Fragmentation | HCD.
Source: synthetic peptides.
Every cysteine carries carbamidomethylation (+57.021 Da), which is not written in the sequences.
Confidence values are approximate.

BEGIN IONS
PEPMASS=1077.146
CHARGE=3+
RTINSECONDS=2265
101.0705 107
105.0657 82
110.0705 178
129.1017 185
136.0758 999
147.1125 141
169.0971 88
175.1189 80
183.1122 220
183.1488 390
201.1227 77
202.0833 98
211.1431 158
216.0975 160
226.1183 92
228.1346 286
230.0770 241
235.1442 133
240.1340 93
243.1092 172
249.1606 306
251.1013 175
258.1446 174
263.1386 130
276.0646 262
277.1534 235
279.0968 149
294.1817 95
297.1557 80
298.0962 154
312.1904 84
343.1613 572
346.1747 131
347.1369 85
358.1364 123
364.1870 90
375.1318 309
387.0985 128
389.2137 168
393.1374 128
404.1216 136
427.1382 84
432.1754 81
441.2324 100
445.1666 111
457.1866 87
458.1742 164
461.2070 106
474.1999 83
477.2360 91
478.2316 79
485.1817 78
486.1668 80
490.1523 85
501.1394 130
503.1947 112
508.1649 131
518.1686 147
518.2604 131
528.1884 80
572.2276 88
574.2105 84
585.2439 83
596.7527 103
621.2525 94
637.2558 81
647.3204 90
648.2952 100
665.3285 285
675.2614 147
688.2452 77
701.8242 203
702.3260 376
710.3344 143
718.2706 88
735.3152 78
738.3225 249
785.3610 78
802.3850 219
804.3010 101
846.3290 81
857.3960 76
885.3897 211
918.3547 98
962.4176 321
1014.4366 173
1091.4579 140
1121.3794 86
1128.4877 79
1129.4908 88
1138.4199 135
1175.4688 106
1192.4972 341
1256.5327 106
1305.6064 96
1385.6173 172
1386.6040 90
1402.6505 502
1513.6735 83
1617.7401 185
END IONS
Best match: INDYDNQCDVVYISQPITECHFENQK
Confidence in the match: secure
Mods: only the fixed ones | Molecular formula: C138H205N37O49S2 | Theoretical neutral mass: 3228.4128 Da | Intensity explained: 56% | Residues the ladder does not order: I1-N2, Y4-D5, N6-D9, V10-I13, S14-Q15, N24-Q25
Interpreted peaks:
101.0705	Q immonium
110.0705	H immonium
129.1017	y1-H2O
136.0758	Y immonium
147.1125	y1
228.1346	b2
258.1446	y2-NH3
294.1817	int(PIT-H2O)
312.1904	int(PIT)
343.1613	b3
346.1747	int(YIS-H2O)
358.1364	int(DNQ)
364.1870	int(YIS)
375.1318	int(CDV)
389.2137	y3
404.1216	int(QCD)
427.1382	int(ECH)
441.2324	int(PITE)
445.1666	int(CHF)
474.1999	int(CDVV)
477.2360	int(DVVY)
503.1947	int(QCDV)
508.1649	int(NDYD)
518.1686	int(DNQC)
518.2604	y4
528.1884	int(TECH)
574.2105	int(ECHF)
596.7527	y9 2+
621.2525	b5
647.3204	y5-H2O
648.2952	y5-NH3
665.3285	y5
701.8242	y11 2+
718.2706	b6-NH3
738.3225	int(PITECH)
785.3610	y6-NH3
802.3850	y6
846.3290	b7-NH3
857.3960	y14-NH3 2+
962.4176	y7
1091.4579	y8
1121.3794	b9-NH3
1138.4199	b9
1175.4688	y9-NH3
1192.4972	y9
1305.6064	y10
1385.6173	y11-NH3
1402.6505	y11
1513.6735	y12-NH3
1617.7401	y13